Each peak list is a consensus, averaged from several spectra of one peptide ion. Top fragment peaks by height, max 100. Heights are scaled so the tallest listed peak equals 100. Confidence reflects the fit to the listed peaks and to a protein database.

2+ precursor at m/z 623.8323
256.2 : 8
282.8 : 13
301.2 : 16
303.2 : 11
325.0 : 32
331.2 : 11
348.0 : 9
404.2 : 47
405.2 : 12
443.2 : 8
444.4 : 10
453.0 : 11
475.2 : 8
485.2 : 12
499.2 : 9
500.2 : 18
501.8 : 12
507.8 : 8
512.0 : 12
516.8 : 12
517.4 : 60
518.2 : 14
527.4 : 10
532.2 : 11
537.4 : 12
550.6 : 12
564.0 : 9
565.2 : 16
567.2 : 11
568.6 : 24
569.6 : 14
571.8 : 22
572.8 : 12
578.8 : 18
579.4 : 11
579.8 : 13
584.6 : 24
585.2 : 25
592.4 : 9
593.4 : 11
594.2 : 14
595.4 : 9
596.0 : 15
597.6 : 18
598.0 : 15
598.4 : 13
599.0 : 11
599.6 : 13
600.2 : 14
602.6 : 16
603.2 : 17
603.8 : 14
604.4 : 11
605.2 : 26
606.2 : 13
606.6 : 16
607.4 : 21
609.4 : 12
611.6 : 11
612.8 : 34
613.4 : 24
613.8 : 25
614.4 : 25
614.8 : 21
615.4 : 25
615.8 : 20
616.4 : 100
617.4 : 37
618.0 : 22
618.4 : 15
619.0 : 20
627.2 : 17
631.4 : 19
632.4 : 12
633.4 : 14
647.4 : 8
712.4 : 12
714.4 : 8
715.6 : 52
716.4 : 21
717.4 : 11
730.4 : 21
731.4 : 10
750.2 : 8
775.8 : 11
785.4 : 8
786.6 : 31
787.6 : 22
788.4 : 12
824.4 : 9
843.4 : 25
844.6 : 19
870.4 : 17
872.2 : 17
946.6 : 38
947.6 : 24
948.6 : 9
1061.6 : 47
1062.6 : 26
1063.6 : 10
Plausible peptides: {"GKDC[+57.0215]AVVITQR": "confident"}
Modifications: carbamidomethylation on C4 | Molecular formula: C51H91N17O17S | Intensity explained: 35% | Stretches of unproven order: G1-K2, Q10-R11
Peaks accounted for: y2 (303.2), y3 (404.2), y4 (517.4), y5 (616.4), y6 (715.6), y7 (786.6), y8 (946.6), y9 (1061.6), b3 (301.2), b5 (532.2), b6 (631.4), b7 (730.4), b8 (843.4), b4-H2O (443.2), b7-H2O (712.4), y3+i (405.2), y5+i (617.4), y6+i (716.4), b7+i (731.4), y8+i (947.6), y9+i (1062.6)

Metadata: Sample organism: Danio rerio. Dissociation method: CID. Low-resolution MS/MS; allow 0.5 m/z on fragment masses.